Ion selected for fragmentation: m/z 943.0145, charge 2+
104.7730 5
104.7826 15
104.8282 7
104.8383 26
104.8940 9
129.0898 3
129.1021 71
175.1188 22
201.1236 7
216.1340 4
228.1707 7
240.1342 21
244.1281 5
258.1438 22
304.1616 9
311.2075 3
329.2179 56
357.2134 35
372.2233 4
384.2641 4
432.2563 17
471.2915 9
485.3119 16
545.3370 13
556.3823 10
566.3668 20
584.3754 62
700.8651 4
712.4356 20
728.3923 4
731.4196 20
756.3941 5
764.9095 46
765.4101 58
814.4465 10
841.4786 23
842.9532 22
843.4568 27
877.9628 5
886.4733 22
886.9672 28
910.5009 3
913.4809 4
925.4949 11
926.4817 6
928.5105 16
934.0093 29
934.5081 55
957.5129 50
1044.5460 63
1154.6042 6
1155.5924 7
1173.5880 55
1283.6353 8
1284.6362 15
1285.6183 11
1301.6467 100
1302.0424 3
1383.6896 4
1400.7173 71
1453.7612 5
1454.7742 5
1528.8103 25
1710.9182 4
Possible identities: {"ISGVKVQESPEWLKER": "very strong"}
Chemical formula: C84H137N23O26 | Calculated mass: 1884.0105 Da | Precursor mass error: +2.1 ppm | Explained intensity: 84% | Bonds covered: 14 of 15 | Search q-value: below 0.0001 | Taxon: Akkermansia muciniphila | Neutral mass: 1884.014 Da | Residues the ladder does not order: P10-E11
What each peak is: y1 = 175.1188 | b2 = 201.1236 | internal-VK = 228.1707 | b3-18 = 240.1342 | internal-SGV = 244.1281 | b3 = 258.1438 | y2 = 304.1616 | a4 = 329.2179 | b4 = 357.2134 | internal-SGVK = 372.2233 | y3 = 432.2563 | b5 = 485.3119 | y4 = 545.3370 | a6 = 556.3823 | b6-18 = 566.3668 | b6 = 584.3754 | y11^2 = 700.8651 | b7 = 712.4356 | y5 = 731.4196 | y12-17^2 = 756.3941 | y12^2 = 764.9095 | y12^2 13C = 765.4101 | y13^2 = 814.4465 | b8 = 841.4786 | y14^2 = 842.9532 | y14^2 13C = 843.4568 | y15-17^2 = 877.9628 | y15^2 = 886.4733 | y15^2 13C = 886.9672 | b9-18 = 910.5009 | b9 = 928.5105 | precursor-18^2 = 934.0093 | precursor-18^2 13C = 934.5081 | y7 = 957.5129 | y8 = 1044.5460 | b11 = 1154.6042 | y9 = 1173.5880 | y10-18 = 1283.6353 | y10 = 1301.6467 | y11-17 = 1383.6896 | y11 = 1400.7173 | b13 = 1453.7612 | b13 13C = 1454.7742 | y12 = 1528.8103 | b15 = 1710.9182

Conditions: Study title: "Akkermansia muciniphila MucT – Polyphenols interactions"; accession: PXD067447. Species of origin: Akkermansia muciniphila ATCC BAA-835. The sample: strain: MucT (ATCC BAA-835); material: cells; medium: basal medium; treatment: vehicle control; time: 21 h. Enzyme used for proteolysis: trypsin. The spectra come from Orbitrap Exploris 480, and fragmentation was by HCD.